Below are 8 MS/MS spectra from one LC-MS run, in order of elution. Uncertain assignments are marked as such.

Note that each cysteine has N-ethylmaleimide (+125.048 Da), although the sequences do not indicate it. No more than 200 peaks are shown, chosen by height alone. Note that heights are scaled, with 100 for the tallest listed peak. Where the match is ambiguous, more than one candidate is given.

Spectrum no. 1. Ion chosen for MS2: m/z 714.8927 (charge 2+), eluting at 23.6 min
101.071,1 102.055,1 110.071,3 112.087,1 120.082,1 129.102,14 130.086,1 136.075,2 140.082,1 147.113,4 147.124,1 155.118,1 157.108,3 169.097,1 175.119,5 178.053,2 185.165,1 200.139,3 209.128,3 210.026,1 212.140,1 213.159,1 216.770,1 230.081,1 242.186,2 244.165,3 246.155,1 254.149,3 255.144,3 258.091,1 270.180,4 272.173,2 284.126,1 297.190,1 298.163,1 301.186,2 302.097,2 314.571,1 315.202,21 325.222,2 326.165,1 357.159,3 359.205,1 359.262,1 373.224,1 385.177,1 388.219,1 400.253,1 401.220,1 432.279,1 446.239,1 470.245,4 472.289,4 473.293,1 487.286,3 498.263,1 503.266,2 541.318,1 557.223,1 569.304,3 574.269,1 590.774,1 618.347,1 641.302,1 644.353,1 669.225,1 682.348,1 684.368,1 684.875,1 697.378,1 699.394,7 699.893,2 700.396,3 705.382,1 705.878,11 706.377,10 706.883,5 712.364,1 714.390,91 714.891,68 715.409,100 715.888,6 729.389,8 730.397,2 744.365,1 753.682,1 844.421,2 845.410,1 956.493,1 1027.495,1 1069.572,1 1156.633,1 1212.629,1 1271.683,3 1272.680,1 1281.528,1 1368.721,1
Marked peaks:
ion	m/z
immonium Q	101.071
immonium E	102.055
immonium R-NH3	112.087
y1-H2O	157.108
y1	175.119
y2-NH3	255.144
y2	272.173
b2-NH3	326.165
y3	359.205
b7-NH3^2+	470.245
y4	472.289
y4 isotope	473.293
b5	699.394
b5 isotope	700.396
p-H2O^2+	705.382
p-NH3^2+	705.878
p-NH3^2+ isotope	706.377
p-NH3^2+ 2nd isotope	706.883
y6-NH3	712.364
p^2+	714.390
p^2+ isotope	714.891
y6	729.389
y6 isotope	730.397
y7	844.421
b7	956.493
b8	1069.572
b9	1156.633
y10	1271.683
y10 isotope	1272.680
Assignment: RWLKDQELSPR as its M+1 isotope - near certain

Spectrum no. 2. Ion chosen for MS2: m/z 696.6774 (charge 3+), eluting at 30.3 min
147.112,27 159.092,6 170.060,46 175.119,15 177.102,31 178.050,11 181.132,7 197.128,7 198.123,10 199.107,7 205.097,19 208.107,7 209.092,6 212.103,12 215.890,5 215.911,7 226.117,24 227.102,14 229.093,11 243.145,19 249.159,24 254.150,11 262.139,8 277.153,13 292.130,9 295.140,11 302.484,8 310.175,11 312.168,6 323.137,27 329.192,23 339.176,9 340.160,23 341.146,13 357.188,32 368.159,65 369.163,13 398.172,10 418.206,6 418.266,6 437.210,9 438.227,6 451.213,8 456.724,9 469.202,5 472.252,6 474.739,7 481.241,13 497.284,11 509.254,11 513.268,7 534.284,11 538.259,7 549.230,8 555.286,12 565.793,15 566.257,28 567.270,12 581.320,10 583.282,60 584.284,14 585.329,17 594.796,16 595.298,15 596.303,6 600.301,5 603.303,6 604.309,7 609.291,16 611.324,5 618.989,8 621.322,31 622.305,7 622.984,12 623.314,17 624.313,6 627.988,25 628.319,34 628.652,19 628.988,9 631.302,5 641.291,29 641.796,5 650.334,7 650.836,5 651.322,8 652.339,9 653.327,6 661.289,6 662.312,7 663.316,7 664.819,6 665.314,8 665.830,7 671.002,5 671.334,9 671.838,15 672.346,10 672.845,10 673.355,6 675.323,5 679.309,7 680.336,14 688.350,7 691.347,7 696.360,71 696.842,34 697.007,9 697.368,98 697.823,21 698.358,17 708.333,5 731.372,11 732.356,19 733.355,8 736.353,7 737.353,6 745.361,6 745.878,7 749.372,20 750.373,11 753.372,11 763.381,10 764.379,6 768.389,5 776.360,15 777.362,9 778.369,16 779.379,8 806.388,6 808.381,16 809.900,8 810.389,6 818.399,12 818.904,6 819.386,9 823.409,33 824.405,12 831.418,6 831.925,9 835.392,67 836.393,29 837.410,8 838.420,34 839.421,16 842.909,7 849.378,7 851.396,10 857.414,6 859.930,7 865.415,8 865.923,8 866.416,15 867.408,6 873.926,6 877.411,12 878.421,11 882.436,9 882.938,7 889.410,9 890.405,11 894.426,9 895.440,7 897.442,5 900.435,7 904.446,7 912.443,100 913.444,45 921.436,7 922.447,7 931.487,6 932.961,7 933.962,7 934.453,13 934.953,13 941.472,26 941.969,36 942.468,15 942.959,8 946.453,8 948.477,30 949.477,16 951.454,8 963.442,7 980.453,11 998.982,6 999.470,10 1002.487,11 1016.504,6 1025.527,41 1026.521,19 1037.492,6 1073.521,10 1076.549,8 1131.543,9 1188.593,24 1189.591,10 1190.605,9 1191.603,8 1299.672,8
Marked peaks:
ion	m/z
y1	147.112
immonium W	159.092
b2-NH3	226.117
b2	243.145
y2	310.175
int NPE-H2O	323.137
a3	329.192
b3-H2O	339.176
b3-NH3	340.160
int NPE	341.146
b3	357.188
b4-NH3	437.210
int PNEQ	469.202
y8^2+	474.739
a5	555.286
b5-NH3	566.257
y4	567.270
b5	583.282
b5 isotope	584.284
a6	652.339
b6	680.336
y12^2+	753.372
y6	778.369
y6 isotope	779.379
y7	835.392
y7 isotope	836.393
y14-H2O^2+	857.414
y14^2+	866.416
y8	948.477
y8 isotope	949.477
y16^2+	980.453
Assignment: KNNPEPW[Dioxidation]NKLGPNEQYK - toss-up

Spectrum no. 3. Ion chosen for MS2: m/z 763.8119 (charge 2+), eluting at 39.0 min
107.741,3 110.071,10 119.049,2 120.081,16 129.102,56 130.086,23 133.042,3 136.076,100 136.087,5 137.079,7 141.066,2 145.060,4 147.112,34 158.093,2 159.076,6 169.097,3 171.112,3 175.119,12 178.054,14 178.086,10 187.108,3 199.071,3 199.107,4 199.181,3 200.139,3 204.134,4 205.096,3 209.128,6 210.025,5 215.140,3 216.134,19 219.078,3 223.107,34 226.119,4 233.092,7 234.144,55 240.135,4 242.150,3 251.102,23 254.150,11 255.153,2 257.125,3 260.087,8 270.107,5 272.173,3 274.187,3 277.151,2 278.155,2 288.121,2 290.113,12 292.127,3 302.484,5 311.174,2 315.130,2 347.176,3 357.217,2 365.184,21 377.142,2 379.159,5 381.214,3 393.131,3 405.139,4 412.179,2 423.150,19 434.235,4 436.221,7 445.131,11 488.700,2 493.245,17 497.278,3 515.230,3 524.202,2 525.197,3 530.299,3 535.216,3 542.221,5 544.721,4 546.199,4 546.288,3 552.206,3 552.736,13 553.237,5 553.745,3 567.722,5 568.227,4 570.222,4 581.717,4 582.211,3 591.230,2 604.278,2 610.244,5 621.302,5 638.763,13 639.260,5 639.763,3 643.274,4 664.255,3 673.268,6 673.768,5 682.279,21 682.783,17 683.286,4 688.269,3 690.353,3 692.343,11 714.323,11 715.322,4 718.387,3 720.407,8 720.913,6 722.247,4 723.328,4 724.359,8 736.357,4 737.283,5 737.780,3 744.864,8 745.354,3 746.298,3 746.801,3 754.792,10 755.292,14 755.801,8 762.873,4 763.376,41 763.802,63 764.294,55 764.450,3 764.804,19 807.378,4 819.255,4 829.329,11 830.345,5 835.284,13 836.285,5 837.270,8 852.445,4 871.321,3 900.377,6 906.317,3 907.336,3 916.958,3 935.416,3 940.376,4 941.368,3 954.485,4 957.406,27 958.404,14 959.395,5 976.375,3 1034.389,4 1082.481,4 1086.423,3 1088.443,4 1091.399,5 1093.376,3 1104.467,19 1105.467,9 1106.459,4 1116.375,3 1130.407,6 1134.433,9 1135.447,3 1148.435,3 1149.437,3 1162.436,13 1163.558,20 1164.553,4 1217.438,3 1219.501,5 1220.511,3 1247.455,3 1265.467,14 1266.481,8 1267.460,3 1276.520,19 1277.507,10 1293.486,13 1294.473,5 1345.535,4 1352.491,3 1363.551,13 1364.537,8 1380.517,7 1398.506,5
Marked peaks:
ion	m/z
immonium F	120.081
y1-H2O	129.102
y1-NH3	130.086
immonium Y	136.076
immonium Y isotope	137.079
int SG	145.060
y1	147.112
int FG	205.096
y2-H2O	216.134
int MS	219.078
a2	223.107
b2-H2O	233.092
y2	234.144
b2	251.102
int AQG	257.125
int SGD	260.087
b3-H2O	290.113
y3-H2O	347.176
y3	365.184
int GDFG	377.142
b4-H2O	405.139
b4	423.150
y4	436.221
y5	493.245
a5	542.221
b5-H2O	552.206
y11^2+	552.736
y11^2+ isotope	553.237
b5	570.222
y6-NH3	604.278
y6	621.302
y13^2+	638.763
y13^2+ isotope	639.260
y13^2+ 2nd isotope	639.763
y14-H2O^2+	673.268
y14-H2O^2+ isotope	673.768
y14^2+	682.279
y14^2+ isotope	682.783
y14^2+ 2nd isotope	683.286
y7	692.343
p-NH3^2+	755.292
b8	835.284
b8 isotope	836.285
y9	900.377
b9	906.317
y10-NH3	940.376
y10	957.406
y10 isotope	958.404
b10	1034.389
b11	1091.399
y11	1104.467
y11 isotope	1105.467
b12	1162.436
y12	1219.501
y12 isotope	1220.511
y13	1276.520
b13	1293.486
y14-H2O	1345.535
y14	1363.551
b14	1380.517
Assignment: YSGDFGADAQGAMSK plus a sodium ion in place of a proton (+21.982 Da), site not determined - very likely

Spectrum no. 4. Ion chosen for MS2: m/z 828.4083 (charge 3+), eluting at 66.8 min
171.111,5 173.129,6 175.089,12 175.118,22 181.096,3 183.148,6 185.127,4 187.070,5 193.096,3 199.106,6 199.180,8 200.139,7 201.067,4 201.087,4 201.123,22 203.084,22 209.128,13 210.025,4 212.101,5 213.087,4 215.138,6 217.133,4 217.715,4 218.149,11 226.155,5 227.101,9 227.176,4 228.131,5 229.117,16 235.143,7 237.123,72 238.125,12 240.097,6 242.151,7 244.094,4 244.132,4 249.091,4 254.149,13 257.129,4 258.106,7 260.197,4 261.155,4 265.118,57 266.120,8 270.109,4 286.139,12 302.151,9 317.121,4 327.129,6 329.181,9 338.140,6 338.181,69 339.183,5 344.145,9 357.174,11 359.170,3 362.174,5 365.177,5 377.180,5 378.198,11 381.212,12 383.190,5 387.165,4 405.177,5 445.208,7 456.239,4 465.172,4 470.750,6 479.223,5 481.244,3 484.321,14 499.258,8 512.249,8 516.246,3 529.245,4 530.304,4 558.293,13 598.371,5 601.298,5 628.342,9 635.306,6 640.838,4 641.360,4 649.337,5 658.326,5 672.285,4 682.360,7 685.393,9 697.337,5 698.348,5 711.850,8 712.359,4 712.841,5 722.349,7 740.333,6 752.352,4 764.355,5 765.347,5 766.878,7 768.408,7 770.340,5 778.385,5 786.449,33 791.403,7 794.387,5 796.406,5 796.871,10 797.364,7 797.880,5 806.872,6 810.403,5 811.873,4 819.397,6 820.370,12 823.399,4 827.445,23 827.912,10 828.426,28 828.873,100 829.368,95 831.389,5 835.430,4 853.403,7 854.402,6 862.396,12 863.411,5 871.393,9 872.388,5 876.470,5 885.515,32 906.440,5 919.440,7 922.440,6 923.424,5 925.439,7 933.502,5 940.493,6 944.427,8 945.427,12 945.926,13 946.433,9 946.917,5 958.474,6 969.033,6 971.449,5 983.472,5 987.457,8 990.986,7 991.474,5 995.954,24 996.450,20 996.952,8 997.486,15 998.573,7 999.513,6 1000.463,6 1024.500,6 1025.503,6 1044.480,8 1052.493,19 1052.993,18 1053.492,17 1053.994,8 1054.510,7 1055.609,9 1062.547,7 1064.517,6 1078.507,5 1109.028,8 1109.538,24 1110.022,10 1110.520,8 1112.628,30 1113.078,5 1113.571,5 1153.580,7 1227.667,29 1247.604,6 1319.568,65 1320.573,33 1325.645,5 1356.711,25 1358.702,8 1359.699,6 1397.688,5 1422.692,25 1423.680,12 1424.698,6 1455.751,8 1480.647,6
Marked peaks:
ion	m/z
y2-H2O	200.139
y2-NH3	201.123
y2	218.149
a2	237.123
a2 isotope	238.125
b2	265.118
b2 isotope	266.120
int DGI	286.139
int GIM	302.151
b3	378.198
y3	381.212
y4	512.249
y11^2+	640.838
y6	682.360
y12^2+	698.348
y13^2+	766.878
y14^2+	831.389
y15^2+	945.427
y15^2+ isotope	945.926
y15^2+ 2nd isotope	946.433
y16^2+	995.954
y16^2+ isotope	996.450
y16^2+ 2nd isotope	996.952
y17^2+	1052.493
y17^2+ isotope	1052.993
y17^2+ 2nd isotope	1053.492
y17^2+ 3rd isotope	1053.994
y18^2+	1109.028
y18^2+ isotope	1109.538
Assignment: TYILTCEHDVLRDDGIMYAK as its M+2 isotope - very likely

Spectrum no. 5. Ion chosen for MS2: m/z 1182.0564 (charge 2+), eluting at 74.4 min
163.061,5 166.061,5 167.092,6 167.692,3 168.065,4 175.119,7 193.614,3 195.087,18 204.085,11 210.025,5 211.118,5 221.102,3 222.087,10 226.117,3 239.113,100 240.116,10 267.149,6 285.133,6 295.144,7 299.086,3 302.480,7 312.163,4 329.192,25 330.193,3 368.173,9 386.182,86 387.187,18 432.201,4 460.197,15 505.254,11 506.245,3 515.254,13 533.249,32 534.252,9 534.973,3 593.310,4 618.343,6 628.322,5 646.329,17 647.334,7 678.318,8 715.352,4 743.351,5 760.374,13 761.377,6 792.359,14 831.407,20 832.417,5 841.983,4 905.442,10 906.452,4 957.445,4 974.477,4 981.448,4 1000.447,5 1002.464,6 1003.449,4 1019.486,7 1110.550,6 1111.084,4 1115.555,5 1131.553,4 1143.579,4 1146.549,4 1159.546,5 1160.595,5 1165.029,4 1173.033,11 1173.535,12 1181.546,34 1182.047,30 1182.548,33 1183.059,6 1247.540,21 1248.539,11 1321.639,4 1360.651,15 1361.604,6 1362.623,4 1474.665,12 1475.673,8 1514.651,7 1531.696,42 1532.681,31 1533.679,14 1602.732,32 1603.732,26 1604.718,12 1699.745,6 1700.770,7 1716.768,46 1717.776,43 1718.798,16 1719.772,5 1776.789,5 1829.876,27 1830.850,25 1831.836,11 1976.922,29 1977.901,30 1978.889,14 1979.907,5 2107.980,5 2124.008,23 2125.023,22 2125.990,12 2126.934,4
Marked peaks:
ion	m/z
y1	175.119
a2	211.118
b2-H2O	221.102
b2	239.113
b2 isotope	240.116
int FF-CO	267.149
int HF	285.133
int FF	295.144
y3-NH3	312.163
y3	329.192
y3 isotope	330.193
b3-H2O	368.173
b3	386.182
b3 isotope	387.187
int HFF	432.201
a4	505.254
y5	515.254
b4	533.249
b4 isotope	534.252
b5-H2O	628.322
b5	646.329
b5 isotope	647.334
y6	678.318
b6-NH3	743.351
b6	760.374
b6 isotope	761.377
y7	792.359
b7	831.407
b7 isotope	832.417
y8	905.442
y8 isotope	906.452
a9	974.477
b9	1002.464
y9	1019.486
b10	1115.555
p-NH3^2+	1173.033
p-NH3^2+ isotope	1173.535
p^2+	1181.546
p^2+ isotope	1182.047
p^2+ 2nd isotope	1182.548
p^2+ 3rd isotope	1183.059
y10	1247.540
y10 isotope	1248.539
y12	1474.665
y12 isotope	1475.673
y13-NH3	1514.651
y13	1531.696
y14	1602.732
y14 isotope	1603.732
y15-NH3	1699.745
y15	1716.768
y15 isotope	1717.776
y17	1976.922
y18	2124.008
y18 isotope	2125.023
Assignment: THFFLNAGNLCNLNYGEGPR as its M+1 isotope - near certain

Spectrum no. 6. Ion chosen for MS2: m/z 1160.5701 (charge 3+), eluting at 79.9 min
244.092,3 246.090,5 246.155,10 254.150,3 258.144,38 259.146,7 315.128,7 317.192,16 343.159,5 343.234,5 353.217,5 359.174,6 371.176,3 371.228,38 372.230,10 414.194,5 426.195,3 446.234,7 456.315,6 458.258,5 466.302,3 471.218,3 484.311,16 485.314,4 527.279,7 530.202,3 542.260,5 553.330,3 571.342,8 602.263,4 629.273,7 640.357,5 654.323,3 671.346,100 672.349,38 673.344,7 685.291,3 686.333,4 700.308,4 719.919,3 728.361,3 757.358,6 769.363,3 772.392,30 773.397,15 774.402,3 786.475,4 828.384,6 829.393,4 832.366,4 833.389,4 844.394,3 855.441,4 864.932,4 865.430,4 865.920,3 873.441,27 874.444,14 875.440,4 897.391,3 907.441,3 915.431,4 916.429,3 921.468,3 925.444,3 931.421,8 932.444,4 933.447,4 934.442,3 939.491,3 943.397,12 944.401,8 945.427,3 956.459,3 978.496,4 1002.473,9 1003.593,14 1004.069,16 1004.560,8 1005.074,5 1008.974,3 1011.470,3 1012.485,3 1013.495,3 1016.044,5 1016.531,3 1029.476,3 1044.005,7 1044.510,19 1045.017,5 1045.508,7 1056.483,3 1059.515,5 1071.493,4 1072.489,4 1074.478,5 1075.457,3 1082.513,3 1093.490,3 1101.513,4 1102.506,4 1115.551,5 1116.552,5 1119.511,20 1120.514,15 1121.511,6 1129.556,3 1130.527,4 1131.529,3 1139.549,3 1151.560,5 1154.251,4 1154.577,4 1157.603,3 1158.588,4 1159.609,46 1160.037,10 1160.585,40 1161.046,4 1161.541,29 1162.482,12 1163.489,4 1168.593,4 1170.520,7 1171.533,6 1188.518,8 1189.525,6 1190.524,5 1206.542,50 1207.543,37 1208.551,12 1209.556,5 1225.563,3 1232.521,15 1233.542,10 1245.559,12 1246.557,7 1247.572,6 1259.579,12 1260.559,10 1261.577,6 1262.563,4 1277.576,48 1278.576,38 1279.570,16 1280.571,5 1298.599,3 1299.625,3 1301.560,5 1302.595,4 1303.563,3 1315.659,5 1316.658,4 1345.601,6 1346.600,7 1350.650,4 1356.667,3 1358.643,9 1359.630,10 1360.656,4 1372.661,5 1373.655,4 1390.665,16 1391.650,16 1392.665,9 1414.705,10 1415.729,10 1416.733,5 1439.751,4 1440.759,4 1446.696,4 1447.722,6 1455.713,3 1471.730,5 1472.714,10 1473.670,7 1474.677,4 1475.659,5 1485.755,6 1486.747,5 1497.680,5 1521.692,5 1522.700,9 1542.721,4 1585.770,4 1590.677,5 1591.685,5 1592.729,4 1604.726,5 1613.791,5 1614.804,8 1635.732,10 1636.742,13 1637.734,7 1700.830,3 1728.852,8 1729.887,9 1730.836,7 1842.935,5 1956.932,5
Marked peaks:
ion	m/z
b3	258.144
b3 isotope	259.146
a4	343.234
b4-H2O	353.217
b4	371.228
b4 isotope	372.230
b5	458.258
p-H2O^3+	1154.251
p-H2O^3+ isotope	1154.577
y19-H2O^2+	1168.593
y11	1414.705
b15	1613.791
b15 isotope	1614.804
Assignment: GLSISGN[Deamidated]GPCLGFRKPEQPYQWLSYQEVAK as its M+1 isotope - long shot / VQTEKSSIMFM[Oxidation]QSIDSVSMPVTLSRTYNQR - long shot / GLSISGNGPCLGFRKPEQPYQWLSYQEVAK as its M+2 isotope - long shot / GLSISGNGPCLGFRKPEQ[Deamidated]PYQWLSYQEVAK as its M+1 isotope - long shot

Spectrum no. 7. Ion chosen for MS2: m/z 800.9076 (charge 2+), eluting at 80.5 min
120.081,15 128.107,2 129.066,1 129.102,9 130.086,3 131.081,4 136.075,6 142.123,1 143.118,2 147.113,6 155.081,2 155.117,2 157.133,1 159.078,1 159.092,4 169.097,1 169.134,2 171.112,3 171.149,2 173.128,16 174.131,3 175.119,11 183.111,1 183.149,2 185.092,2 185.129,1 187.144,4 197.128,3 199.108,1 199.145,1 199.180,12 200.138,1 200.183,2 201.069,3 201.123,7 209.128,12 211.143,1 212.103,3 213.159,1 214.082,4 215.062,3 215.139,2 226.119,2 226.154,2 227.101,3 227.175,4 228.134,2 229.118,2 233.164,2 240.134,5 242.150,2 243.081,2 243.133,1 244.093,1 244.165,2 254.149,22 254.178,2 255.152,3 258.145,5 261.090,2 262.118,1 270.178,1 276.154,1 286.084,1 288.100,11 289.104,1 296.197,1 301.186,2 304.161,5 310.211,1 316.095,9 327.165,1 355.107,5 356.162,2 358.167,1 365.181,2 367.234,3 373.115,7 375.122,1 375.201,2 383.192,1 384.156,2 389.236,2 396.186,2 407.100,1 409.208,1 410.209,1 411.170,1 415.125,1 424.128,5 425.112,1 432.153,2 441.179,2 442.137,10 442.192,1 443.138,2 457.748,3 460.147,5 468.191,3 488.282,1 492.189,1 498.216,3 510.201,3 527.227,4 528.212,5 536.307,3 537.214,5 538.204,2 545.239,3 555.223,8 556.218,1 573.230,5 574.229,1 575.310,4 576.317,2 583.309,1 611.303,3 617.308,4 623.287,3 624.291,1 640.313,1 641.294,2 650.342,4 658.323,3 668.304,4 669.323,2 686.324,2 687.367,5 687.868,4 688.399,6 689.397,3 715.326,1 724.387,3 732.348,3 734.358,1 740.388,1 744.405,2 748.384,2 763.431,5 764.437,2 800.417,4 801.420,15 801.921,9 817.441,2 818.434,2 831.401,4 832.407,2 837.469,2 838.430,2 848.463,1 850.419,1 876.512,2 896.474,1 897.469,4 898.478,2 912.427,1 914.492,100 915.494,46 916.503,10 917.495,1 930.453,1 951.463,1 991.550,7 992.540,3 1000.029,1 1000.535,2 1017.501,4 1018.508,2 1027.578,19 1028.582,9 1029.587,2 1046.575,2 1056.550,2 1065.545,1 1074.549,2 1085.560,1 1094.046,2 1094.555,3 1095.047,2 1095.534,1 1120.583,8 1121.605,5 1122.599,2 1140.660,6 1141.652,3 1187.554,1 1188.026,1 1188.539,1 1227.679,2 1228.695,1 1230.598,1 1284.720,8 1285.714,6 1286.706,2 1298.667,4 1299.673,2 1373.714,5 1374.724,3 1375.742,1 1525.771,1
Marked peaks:
ion	m/z
int LA-CO	157.133
int SL-CO	173.128
int SL-CO isotope	174.131
y1	175.119
int SL-H2O	183.111
int LP-CO	183.149
int LA	185.129
int PE-CO	199.108
int LL-CO	199.180
int LL-CO isotope	200.183
int SL	201.123
int LP	211.143
int EL-CO	215.139
int PE	227.101
int LL	227.175
int GSL-H2O	240.134
int EL	243.133
int GSL	258.145
int CG	286.084
a2	288.100
a2 isotope	289.104
y2	304.161
b2	316.095
b3-H2O	355.107
y3-NH3	358.167
b3	373.115
y3	375.201
a4	432.153
b4-H2O	442.137
b4-H2O isotope	443.138
y8^2+	457.748
b4	460.147
y4	488.282
a5	545.239
b5-H2O	555.223
b5	573.230
b5 isotope	574.229
y5	575.310
y5 isotope	576.317
a6	658.323
b6-H2O	668.304
b6	686.324
y6	688.399
y6 isotope	689.397
y13-NH3^2+	748.384
y7	817.441
y8-H2O	896.474
y8-NH3	897.469
y8-NH3 isotope	898.478
b8	912.427
y8	914.492
y8 isotope	915.494
y8 2nd isotope	916.503
y9	1027.578
y9 isotope	1028.582
y9 2nd isotope	1029.587
y10	1140.660
y11	1227.679
y12	1284.720
y12 isotope	1285.714
y12 2nd isotope	1286.706
Assignment: SCGSLLPELSLAER as its M+1 isotope - near certain

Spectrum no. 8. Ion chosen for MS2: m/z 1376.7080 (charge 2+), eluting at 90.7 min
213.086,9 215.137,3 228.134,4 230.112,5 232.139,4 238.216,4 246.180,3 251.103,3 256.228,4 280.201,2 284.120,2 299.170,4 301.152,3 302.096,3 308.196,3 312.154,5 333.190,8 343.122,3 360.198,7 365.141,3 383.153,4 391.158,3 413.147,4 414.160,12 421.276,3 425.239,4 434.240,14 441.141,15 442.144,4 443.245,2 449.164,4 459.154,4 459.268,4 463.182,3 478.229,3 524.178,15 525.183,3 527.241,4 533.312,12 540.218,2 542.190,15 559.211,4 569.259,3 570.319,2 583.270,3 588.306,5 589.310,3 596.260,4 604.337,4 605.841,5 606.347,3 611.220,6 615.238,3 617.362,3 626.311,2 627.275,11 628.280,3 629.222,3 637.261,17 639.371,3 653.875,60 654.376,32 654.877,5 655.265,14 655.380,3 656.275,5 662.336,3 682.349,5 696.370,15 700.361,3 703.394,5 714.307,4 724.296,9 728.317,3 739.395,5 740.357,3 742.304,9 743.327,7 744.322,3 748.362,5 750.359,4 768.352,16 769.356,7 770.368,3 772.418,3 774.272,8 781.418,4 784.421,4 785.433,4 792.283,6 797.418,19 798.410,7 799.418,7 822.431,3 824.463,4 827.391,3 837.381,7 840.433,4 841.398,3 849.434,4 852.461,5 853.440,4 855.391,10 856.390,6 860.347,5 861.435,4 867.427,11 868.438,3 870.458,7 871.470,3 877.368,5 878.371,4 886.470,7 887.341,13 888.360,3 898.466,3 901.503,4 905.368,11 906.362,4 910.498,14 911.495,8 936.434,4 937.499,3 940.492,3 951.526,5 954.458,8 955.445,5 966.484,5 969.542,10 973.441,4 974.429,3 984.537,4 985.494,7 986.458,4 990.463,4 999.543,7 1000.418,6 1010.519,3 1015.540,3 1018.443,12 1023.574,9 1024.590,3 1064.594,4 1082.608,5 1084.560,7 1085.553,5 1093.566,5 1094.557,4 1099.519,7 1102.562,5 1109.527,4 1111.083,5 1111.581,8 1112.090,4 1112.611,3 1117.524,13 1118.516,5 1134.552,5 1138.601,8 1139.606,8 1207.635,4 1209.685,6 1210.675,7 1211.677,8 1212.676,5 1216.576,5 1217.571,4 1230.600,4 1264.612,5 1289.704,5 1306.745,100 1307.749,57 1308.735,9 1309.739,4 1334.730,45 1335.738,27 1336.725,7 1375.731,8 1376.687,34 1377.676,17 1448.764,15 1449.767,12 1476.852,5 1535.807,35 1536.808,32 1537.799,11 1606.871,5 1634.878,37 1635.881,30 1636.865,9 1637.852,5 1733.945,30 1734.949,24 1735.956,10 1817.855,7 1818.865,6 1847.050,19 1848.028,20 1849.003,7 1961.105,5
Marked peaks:
ion	m/z
b2	251.103
int VSN	301.152
int PVD	312.154
y2	333.190
int PVDI	425.239
y3	434.240
int PDC	441.141
int PDC isotope	442.144
b4	463.182
y4	533.312
int PDCT	542.190
int PVDILT	639.371
y5	696.370
b6-H2O	774.272
b6	792.283
y6	797.418
a7	877.368
a7 isotope	878.371
b7-H2O	887.341
b7	905.368
y7	910.498
y7 isotope	911.495
a8	990.463
b8	1018.443
y8	1023.574
b9-H2O	1099.519
b9	1117.524
y9	1138.601
y9 isotope	1139.606
b10	1216.576
b10 isotope	1217.571
y11	1334.730
y11 isotope	1335.738
y12	1448.764
y12 isotope	1449.767
y13	1535.807
y13 isotope	1536.808
y13 2nd isotope	1537.799
y14	1634.878
y14 isotope	1635.881
y15	1733.945
y15 isotope	1734.949
y15 2nd isotope	1735.956
y16	1847.050
Assignment: YSPDCTIIVVSNPVDILTYVTWK as its M+1 isotope - near certain

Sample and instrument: The biological source of the sample is Rattus norvegicus. Study of how hyperglycemia affects heart sensitivity to ischemia-reperfusion. Isolated rat hearts were perfused ex vivo with normoglycemic or hyperglycemic Krebs-Henseleit buffer and submitted to ischemia-reperfusion, and cardiac mitochondria were analysed by label-free shotgun proteomics. Conditions of this sample: material: cardiac mitochondria; treatment: ex vivo ischemia-reperfusion; medium: hyperglycemic Krebs-Henseleit buffer. Digestion of the proteins employed trypsin. Instrument | Q Exactive HF.